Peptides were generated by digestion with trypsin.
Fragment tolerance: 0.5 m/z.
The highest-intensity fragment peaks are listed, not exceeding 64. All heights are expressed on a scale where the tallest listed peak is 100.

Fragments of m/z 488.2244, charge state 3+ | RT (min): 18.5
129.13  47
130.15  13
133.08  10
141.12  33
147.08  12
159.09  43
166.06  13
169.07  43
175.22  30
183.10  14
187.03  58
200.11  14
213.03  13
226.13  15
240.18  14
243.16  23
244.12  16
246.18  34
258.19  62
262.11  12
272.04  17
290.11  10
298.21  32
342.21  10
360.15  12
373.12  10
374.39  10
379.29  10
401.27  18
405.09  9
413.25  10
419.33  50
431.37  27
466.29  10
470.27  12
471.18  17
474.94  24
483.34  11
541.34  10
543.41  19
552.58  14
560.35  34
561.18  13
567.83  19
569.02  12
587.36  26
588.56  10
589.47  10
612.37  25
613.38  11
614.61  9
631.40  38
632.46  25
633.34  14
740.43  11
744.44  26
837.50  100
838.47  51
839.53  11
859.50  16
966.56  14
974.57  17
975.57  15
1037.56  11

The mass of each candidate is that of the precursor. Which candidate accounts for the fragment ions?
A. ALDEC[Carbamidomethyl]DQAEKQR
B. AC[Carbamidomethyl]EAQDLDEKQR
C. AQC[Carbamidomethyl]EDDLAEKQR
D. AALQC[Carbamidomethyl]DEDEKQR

The answer is C, AQC[Carbamidomethyl]EDDLAEKQR.

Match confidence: confident
Fragment matches: 175.22 -> y1 +R, 431.37 -> y3 +KQ, 560.35 -> y4 +E, 631.40 -> y5 +A, 744.44 -> y6 +L, 859.50 -> y7 +D, 974.57 -> y8 +D, 552.58 -> y9++ +E, 200.11 -> b2 +AQ, 183.10 -> b2-NH3, 342.21 -> b3-H2O, 471.18 -> b4-H2O, 360.15 -> b3 or b6++, 543.41 -> y9-H2O++ or y4-NH3, 561.18 -> y4 13C